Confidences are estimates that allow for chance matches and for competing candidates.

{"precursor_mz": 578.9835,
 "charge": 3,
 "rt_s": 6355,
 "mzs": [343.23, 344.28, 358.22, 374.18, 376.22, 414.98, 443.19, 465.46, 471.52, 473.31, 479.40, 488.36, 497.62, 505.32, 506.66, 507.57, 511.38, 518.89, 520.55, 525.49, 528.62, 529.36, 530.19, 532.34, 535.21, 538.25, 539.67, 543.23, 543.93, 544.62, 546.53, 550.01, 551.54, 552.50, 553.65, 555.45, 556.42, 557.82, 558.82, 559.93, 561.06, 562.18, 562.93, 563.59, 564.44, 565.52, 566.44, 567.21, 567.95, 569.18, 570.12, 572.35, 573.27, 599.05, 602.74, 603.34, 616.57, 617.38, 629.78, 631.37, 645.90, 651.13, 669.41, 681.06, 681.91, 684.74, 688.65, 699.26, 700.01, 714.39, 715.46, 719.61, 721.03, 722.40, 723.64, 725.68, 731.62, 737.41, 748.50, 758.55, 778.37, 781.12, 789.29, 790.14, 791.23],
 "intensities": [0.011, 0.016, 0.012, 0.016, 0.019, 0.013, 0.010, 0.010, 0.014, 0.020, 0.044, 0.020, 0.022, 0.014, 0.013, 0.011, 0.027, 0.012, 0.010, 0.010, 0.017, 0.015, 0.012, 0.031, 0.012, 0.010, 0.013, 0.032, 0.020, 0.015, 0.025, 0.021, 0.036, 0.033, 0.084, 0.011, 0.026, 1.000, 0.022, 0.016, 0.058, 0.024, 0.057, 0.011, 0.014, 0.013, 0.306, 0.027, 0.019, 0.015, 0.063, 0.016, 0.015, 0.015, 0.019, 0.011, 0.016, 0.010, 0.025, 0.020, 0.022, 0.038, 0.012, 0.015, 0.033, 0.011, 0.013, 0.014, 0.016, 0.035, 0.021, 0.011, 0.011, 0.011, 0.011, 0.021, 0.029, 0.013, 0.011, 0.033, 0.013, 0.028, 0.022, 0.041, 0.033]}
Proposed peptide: (+229.16)-LRSELEM(+15.99)VSGNVR
Match confidence: 0.98
Chemical formula: C69[13C]4H128N21[15N]O24S; Monoisotopic mass: 1733.9297 Da; Precursor mass error: -0.6 ppm; Explained intensity: 11%; Backbone bonds with an ion: 1 of 12; Protein match: Target of Myb1 membrane trafficking protein (Tom1, O88746); Protein's organism: Mus musculus; Observed mass: 1733.929 Da; Order taken from the database: L1-V8, S9-R13
Peaks accounted for: [(532.34, "y5"), (566.44, "y10-H2O++")]

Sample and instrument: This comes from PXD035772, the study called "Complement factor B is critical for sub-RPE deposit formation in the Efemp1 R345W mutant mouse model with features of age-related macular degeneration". In terms of species, the sample is from Mus musculus. Enzymatic digestion was performed using trypsin. Spectra from Orbitrap Fusion Lumos, fragmentation method CID. Expect fragment mass errors of up to 0.5 m/z.